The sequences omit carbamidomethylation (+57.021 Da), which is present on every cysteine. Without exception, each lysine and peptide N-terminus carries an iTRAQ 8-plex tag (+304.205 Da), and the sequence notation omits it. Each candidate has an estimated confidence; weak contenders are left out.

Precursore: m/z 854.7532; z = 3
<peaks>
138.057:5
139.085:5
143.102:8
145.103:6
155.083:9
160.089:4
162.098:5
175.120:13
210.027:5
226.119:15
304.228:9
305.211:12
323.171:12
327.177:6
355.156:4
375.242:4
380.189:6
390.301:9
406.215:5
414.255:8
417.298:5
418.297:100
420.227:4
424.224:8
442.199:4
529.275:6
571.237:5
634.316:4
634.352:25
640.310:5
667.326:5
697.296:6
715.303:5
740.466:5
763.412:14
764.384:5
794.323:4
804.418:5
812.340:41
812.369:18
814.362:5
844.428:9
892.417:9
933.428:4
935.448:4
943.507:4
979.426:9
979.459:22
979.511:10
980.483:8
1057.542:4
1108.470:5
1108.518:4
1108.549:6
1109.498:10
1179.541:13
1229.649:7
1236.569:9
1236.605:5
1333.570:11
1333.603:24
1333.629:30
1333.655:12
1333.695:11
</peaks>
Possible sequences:
- LPPQTSEGDPGAESEEGTTTVR (prob. 90%)
Modifications: only the fixed ones
Formula: C99[13C]7H172N29[15N]O43
Error: -0.9 ppm
Share of listed intensity explained: 46%
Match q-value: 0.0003
From protein: RNA methyltransferase (MEPCE, A0ABI7WDY8)
Location: 497-518
Protein's organism: Felis catus
Measured neutral mass: 2561.238 Da
Fragment assignments:
418.297	b1+
1333.629	y13+
634.352	y6+
979.459	y9+
226.119	internal PGA
763.412	y7+
175.120	y1+
1179.541	y11+
323.171	internal PPQ
390.301	a1+
1236.569	y12+
424.224	internal PPQT
1229.649	b9+
740.466	b4+
667.326	y13++
571.237	internal PGAESE
375.242	y3+
442.199	internal PGAES
1108.518	y10+

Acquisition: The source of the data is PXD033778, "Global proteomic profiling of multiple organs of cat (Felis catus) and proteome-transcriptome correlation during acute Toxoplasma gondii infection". In terms of species, the sample is from Felis catus. The sample: time: 7 days post-infection. Digestion of the proteins employed trypsin. Instrument used: TripleTOF 5600.